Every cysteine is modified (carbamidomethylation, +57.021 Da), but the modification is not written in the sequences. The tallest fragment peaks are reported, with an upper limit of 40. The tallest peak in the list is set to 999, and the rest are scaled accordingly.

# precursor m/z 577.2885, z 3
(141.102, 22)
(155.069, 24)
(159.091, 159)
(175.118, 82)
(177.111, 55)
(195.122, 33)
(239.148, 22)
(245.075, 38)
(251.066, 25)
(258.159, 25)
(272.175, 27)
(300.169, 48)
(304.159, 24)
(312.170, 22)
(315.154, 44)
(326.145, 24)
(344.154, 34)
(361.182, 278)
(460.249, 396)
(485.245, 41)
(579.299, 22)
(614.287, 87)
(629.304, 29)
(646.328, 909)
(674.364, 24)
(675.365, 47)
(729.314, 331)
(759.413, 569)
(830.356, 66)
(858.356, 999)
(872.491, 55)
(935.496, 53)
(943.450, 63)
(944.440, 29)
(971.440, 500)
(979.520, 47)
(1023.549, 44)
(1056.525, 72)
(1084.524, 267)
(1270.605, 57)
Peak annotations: [(175.118, "y1 +R"), (304.159, "y2 +E"), (361.182, "y3 +G"), (460.249, "y4 +V"), (646.328, "y5 +W"), (759.413, "y6 +L"), (872.491, "y7 +I"), (485.245, "b4"), (614.287, "b5 +E"), (729.314, "b6 +D"), (858.356, "b7 +E"), (971.440, "b8 +I"), (1084.524, "b9 +L"), (1270.605, "b10 +W"), (344.154, "y3-NH3"), (629.304, "y5-NH3"), (315.154, "y5-NH3²⁺"), (830.356, "a7"), (943.450, "a8"), (1056.525, "a9"), (245.075, "int ED"), (272.175, "int LW-CO"), (300.169, "int LW"), (159.091, "immonium W")]
Matches:
#1 NRDVEDEILWVGER [very high]
PTMs: none; Chemical formula: C74H116N22O26; Calculated mass: 1728.8431 Da; Error: +0.3 ppm; Backbone bonds with an ion: 10 of 13; From protein: Spectrin beta chain, non-erythrocytic 1 (SPTBN1, Q01082); Taxon: Homo sapiens; Specificity: one end was not made by the enzyme

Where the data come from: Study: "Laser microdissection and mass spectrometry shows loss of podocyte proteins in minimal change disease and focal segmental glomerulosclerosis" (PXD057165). Organism(s): Homo sapiens. Cleaved with trypsin. Recorded on Q Exactive.